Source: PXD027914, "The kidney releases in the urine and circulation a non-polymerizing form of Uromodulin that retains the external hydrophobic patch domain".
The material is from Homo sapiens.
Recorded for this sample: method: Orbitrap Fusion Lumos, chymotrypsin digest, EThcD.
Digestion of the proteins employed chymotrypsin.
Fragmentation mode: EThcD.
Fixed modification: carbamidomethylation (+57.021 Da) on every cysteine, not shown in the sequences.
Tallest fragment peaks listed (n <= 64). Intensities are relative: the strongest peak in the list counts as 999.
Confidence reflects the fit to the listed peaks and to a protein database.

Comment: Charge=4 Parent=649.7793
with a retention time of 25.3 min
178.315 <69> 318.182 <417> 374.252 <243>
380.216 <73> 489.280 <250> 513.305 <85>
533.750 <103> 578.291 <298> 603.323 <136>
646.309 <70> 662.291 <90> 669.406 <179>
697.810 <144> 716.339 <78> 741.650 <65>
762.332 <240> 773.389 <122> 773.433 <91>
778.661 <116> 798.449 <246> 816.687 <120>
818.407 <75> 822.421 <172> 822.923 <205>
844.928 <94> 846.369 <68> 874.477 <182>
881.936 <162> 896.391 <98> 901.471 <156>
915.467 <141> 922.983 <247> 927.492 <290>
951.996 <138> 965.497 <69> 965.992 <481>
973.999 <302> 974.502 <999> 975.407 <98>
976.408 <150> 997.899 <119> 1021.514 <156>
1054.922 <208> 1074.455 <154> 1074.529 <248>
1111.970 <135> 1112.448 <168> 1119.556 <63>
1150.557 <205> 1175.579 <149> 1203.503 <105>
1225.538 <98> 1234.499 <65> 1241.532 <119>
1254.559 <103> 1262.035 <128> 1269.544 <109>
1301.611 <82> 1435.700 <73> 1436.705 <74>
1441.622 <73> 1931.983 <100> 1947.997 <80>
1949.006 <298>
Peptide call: RISDNRCM(+15.99)CPAENPGCRDQPF
How sure: almost certain
Modified residues: oxidation on M8 | Formula: C102H162N36O36S4 | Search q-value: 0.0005 | Species: Homo sapiens | Residues whose order the peaks leave open: R1-S3, C7-M8, C9-P10, N13-G15, R17-D18
Peak annotations:
* 646.309 = z5
* 1074.455 = z9
* 1203.503 = z10 +E
* 997.899 = z16^2+
* 1054.922 = z17^2+ +N
* 778.661 = b19^3+
* 374.252 = c3 +RIS
* 489.280 = c4 +D
* 603.323 = c5 +N
* 380.216 = c6^2+ +R
* 533.750 = c8^2+ +CM(+15.99)
* 662.291 = c10^2+ +CP
* 697.810 = c11^2+ +A
* 762.332 = c12^2+ +E
* 896.391 = c15^2+ +NPG
* 976.408 = c16^2+ +C
* 1111.970 = c18^2+ +RD
* 741.650 = c18^3+
* 816.687 = c20^3+ +QP